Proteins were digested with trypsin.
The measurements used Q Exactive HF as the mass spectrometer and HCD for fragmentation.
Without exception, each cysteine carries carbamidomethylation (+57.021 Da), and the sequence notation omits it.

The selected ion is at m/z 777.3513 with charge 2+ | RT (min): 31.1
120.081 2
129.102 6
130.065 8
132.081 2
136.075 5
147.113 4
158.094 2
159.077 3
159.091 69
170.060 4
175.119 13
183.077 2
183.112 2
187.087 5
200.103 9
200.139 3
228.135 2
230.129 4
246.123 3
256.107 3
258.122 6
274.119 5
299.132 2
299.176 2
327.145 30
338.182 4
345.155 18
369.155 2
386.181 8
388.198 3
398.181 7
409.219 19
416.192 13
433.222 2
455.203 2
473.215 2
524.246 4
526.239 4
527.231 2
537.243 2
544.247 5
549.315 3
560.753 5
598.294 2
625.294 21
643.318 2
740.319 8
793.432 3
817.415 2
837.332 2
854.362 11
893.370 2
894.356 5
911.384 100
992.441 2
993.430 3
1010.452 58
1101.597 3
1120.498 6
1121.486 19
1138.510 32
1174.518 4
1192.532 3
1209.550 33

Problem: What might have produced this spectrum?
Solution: ASWAQVGNDTDAYR
Confidence: very high, 99%

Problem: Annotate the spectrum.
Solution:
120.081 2 none
129.102 6 none
130.065 8 none
132.081 2 none
136.075 5 immonium Y
147.113 4 none
158.094 2 y1-NH3
159.077 3 b2
159.091 69 immonium W
170.060 4 none
175.119 13 y1
183.077 2 none
183.112 2 none
187.087 5 none
200.103 9 int(AQ)
200.139 3 int(QV-CO)
228.135 2 int(QV)
230.129 4 int(WA-CO)
246.123 3 int(SW-CO)
256.107 3 int(SW-H2O)
258.122 6 int(WA)
274.119 5 int(SW)
299.132 2 none
299.176 2 none
327.145 30 b3-H2O
338.182 4 y2
345.155 18 b3
369.155 2 none
386.181 8 int(WAQ)
388.198 3 a4
398.181 7 b4-H2O
409.219 19 y3
416.192 13 b4
433.222 2 none
455.203 2 none
473.215 2 int(SWAQ)
524.246 4 y4
526.239 4 b5-H2O
527.231 2 none
537.243 2 none
544.247 5 b5
549.315 3 none
560.753 5 y10-H2O++
598.294 2 none
625.294 21 y5
643.318 2 b6
740.319 8 y6
793.432 3 none
817.415 2 none
837.332 2 y7-NH3
854.362 11 y7
893.370 2 y8-H2O
894.356 5 y8-NH3
911.384 100 y8
992.441 2 y9-H2O
993.430 3 y9-NH3
1010.452 58 y9
1101.597 3 none
1120.498 6 y10-H2O
1121.486 19 y10-NH3
1138.510 32 y10
1174.518 4 none
1192.532 3 none
1209.550 33 y11

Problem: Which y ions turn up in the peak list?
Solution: y1, y2, y3, y4, y5, y6, y7, y8, y9, y10 and y11.

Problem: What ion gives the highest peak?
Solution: The signal at m/z 911.384 corresponds to y8, namely the last 8 residues (GNDTDAYR), charge 1+.